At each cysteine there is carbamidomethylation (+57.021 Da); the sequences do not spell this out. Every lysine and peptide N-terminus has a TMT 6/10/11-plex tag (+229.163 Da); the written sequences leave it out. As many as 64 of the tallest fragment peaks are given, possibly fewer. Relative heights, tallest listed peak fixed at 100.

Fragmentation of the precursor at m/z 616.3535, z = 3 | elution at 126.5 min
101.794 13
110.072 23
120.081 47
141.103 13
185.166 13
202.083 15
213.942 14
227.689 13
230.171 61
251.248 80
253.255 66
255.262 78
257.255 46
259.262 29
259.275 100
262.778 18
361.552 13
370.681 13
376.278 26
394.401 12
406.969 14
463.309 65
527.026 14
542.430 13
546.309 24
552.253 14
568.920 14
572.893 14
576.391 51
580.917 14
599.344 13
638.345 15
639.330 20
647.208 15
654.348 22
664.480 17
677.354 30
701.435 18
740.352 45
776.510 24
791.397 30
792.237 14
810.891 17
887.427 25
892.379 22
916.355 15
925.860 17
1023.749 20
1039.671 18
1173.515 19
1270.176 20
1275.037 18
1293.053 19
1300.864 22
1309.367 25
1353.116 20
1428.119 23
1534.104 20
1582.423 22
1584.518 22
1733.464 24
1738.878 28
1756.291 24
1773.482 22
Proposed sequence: NSHGDFLATVLSK - firm
Mods: only the fixed ones
Formula: C77[13C]8H137N19[15N]2O24
Calculated monoisotopic mass: 1846.0354 Da
Error: +1.7 ppm
Matched intensity: 23%
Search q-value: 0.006
From protein: Retinol-binding protein 4 (MGAL_10B023796, A0A8B6BQI5)
Species: Mytilus galloprovincialis
Neutral mass: 1846.039 Da
Peak annotations: 463.31: y2, 230.17: intact tag, 576.39: y3, 120.08: imm. F, 740.35: b5, 376.28: y1, 887.43: b6, 776.51: y5, 110.07: imm. H, 370.68: b5²⁺

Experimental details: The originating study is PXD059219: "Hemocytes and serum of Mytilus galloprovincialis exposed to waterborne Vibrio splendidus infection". The specimen is from Mytilus galloprovincialis. Experimental condition: run type: fraction series; material: hemocytes; tmt mix: 5 control and 5 Vibrio splendidus infected pools; fraction: high pH fraction 7. Protein cleavage by trypsin. Instrument for these spectra: LTQ Orbitrap Elite.